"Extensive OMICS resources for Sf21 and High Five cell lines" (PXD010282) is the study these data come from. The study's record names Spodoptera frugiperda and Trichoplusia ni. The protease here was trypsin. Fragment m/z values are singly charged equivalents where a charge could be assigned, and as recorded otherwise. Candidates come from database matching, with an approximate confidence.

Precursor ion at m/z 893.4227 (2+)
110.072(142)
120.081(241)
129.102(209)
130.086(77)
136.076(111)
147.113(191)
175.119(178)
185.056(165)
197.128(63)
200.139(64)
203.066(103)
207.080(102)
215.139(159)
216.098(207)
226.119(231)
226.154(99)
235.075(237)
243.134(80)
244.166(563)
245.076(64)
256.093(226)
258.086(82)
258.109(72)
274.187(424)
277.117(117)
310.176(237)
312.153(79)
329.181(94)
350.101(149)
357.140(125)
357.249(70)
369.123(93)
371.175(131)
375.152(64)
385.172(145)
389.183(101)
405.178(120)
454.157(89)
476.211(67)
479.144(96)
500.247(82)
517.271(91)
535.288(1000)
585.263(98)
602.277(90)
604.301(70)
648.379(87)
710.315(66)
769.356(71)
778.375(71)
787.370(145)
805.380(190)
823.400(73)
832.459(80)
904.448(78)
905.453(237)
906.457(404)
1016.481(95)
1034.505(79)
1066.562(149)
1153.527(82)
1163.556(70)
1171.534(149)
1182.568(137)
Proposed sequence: M[+15.9949]SDEQLSFAFEQIPK
Confidence: 0.99
PTMs: oxidation on M1 | Formula: C79H120N18O27S | Precursor error: +1.0 ppm | Bond coverage: 8 of 14 | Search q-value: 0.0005 | Measured neutral mass: 1784.831 Da | Order not shown by the fragments: M1-S2, Q5-L6, S7-F8, A9-Q12
Identified fragments:
110.072(142) = unassigned
120.081(241) = F immonium
129.102(209) = y1-18
130.086(77) = y1-17
136.076(111) = unassigned
147.113(191) = y1
175.119(178) = unassigned
185.056(165) = unassigned
197.128(63) = unassigned
200.139(64) = unassigned
203.066(103) = unassigned
207.080(102) = a2
215.139(159) = unassigned
216.098(207) = unassigned
226.119(231) = unassigned
226.154(99) = y2-18
235.075(237) = b2
243.134(80) = unassigned
244.166(563) = y2
245.076(64) = unassigned
256.093(226) = unassigned
258.086(82) = unassigned
258.109(72) = unassigned
274.187(424) = unassigned
277.117(117) = unassigned
310.176(237) = unassigned
312.153(79) = unassigned
329.181(94) = QLS internal
350.101(149) = b3
357.140(125) = unassigned
357.249(70) = y3
369.123(93) = unassigned
371.175(131) = unassigned
375.152(64) = unassigned
385.172(145) = unassigned
389.183(101) = unassigned
405.178(120) = FEQ internal
454.157(89) = unassigned
476.211(67) = AFEQ internal
479.144(96) = b4
500.247(82) = unassigned
517.271(91) = unassigned
535.288(1000) = unassigned
585.263(98) = unassigned
602.277(90) = unassigned
604.301(70) = unassigned
648.379(87) = unassigned
710.315(66) = unassigned
769.356(71) = unassigned
778.375(71) = unassigned
787.370(145) = unassigned
805.380(190) = unassigned
823.400(73) = unassigned
832.459(80) = y7
904.448(78) = unassigned
905.453(237) = unassigned
906.457(404) = unassigned
1016.481(95) = unassigned
1034.505(79) = unassigned
1066.562(149) = y9
1153.527(82) = unassigned
1163.556(70) = unassigned
1171.534(149) = unassigned
1182.568(137) = unassigned